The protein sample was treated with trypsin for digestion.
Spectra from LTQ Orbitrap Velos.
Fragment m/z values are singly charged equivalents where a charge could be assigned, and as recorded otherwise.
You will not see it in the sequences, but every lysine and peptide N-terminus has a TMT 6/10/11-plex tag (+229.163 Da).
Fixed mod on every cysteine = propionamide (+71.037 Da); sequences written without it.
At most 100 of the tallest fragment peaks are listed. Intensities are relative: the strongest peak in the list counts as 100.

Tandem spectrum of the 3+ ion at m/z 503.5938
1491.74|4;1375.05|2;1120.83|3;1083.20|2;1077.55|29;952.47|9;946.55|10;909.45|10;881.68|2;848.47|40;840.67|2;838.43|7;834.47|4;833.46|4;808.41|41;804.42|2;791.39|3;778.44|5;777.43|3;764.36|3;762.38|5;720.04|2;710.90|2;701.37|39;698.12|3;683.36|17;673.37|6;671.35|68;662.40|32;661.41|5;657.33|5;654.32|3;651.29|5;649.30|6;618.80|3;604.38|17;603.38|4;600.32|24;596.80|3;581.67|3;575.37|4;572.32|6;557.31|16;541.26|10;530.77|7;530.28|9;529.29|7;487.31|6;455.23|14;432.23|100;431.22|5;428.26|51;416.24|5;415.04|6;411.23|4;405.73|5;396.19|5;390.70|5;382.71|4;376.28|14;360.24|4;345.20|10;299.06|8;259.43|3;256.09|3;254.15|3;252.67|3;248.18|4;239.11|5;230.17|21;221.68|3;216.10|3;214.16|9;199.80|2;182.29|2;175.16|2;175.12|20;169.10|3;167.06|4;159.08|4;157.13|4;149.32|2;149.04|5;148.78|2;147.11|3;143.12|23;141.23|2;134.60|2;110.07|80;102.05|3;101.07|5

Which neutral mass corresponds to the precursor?
First m/z − 1.00728, then × 3: 1507.760 Da.

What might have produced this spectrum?
SDPATHNEPGVR (prob. 99%)

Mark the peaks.
mz,ion
175.12,y1
428.26,y4
557.31,y5
671.35,y6
808.41,y7
909.45,y8
455.23,y8++
1077.55,y10
432.23,b2
529.29,b3
600.32,b4
701.37,b5
838.43,b6
952.47,b7
541.26,b8++
411.23,y4-NH3
654.32,y6-NH3
396.19,y7-NH3++
530.28,y10-H2O++
683.36,b5-H2O
572.32,a4
673.37,a5
169.10,internal PA
254.15,internal PGV
102.05,E immonium
110.07,H immonium
230.17,whole tag

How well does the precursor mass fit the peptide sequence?
m/z (calc) = 503.5933; error = +0.9 ppm.